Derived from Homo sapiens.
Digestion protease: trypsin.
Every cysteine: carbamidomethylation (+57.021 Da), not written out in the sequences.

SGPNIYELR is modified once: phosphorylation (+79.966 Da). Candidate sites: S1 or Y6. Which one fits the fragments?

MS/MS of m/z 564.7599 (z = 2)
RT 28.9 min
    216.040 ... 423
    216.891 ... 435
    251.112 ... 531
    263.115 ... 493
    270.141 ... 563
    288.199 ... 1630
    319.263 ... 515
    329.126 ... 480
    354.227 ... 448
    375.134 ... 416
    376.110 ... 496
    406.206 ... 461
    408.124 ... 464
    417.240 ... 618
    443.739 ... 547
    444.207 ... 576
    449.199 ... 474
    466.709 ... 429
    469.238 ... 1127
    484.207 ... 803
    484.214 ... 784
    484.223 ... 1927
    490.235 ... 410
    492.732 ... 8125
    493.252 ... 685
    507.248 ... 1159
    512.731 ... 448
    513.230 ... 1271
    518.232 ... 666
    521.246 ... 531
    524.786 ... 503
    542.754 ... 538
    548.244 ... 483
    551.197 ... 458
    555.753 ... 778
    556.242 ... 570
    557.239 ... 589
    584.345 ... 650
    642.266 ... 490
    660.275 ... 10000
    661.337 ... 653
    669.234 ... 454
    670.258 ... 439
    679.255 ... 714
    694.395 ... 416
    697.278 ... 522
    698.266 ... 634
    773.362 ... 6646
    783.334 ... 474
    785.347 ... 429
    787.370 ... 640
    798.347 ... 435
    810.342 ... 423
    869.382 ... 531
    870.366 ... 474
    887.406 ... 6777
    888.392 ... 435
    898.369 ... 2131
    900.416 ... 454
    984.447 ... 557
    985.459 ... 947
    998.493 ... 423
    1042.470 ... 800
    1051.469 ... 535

Y6 carries the modification: SGPNIY(ph)ELR. Checked against y7(2+) at 492.732, y4 at 660.275 and y6 at 887.406: Y6 fits, no fit for S1.

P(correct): 0.99
Fragment annotation: 660.275 y4, 492.732 y7(2+), 887.406 y6, 773.362 y5, 288.199 y2, 469.238 b5, 484.214 y7-NH3(2+), 555.753 parent-H2O(2+), 417.240 y3, 444.207 y6(2+), 556.242 parent-NH3(2+), 984.447 y7, 521.246 y8(2+), 869.382 y6-H2O, 642.266 y4-H2O, 870.366 y6-NH3, 512.731 y8-NH3(2+), 810.342 int. PNIY(ph)EL